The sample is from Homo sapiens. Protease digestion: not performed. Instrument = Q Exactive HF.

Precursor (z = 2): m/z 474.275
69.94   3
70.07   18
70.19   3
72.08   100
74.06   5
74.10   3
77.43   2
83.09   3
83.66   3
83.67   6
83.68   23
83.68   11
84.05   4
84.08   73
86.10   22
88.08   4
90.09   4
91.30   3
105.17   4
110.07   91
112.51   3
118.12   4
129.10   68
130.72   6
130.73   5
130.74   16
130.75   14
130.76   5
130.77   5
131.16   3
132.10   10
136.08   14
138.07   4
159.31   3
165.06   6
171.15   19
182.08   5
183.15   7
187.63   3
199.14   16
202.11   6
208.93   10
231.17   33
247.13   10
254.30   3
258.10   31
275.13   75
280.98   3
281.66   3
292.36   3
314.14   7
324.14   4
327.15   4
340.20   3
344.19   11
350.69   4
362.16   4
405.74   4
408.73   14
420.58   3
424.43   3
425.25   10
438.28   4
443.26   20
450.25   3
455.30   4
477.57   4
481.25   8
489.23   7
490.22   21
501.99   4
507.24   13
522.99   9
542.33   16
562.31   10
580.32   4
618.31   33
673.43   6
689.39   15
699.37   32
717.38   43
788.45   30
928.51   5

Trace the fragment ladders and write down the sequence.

The precursor has m/z 474.275 and charge 2+, which gives a neutral mass of 946.535 Da.

With water plus a proton (19.018) as the starting point, the y ladder from the C-terminus reads:
y1 132.10: +113.08 = L/I
y2 231.17: +99.07 = V
y 673.43: +442.26 = a gap, left open
Delta mass, final y ion to intact peptide (MH+): 274.11 = possibly H + H

b ions, from the N-terminus, starting at a proton (1.007):
b2 275.13: +274.12 = possibly H + H
b3 362.16: +87.03 = S
b 490.22: +128.06 = possibly Q, or A + G (order not shown)
b 618.31: +128.09 = K
b 717.38: +99.07 = V
From the final b ion to the full peptide (MH+, water subtracted): 212.15 = possibly L/I + V (order not shown)

From these steps alone: <gap 274.12>S<gap 128.06>KVVL. Read L as L or I.

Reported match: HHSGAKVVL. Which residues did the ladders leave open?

- HH: calculated 274.118, observed 274.12
- GA: calculated 128.059, observed 128.06
The whole peptide comes to 946.535 Da, against 946.535 measured.

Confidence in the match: 0.99
Fragment ions:
72.08 → imm. V
84.08 → imm. K-NH3
86.10 → imm. L/I
110.07 → imm. H
132.10 → y1
171.15 → internal VV-CO
199.14 → internal VV
231.17 → y2
247.13 → a2
275.13 → b2
344.19 → internal SGAK
362.16 → b3
405.74 → y8++
408.73 → b8++
490.22 → b5
618.31 → b6
673.43 → y7
689.39 → a7
699.37 → b7-H2O
717.38 → b7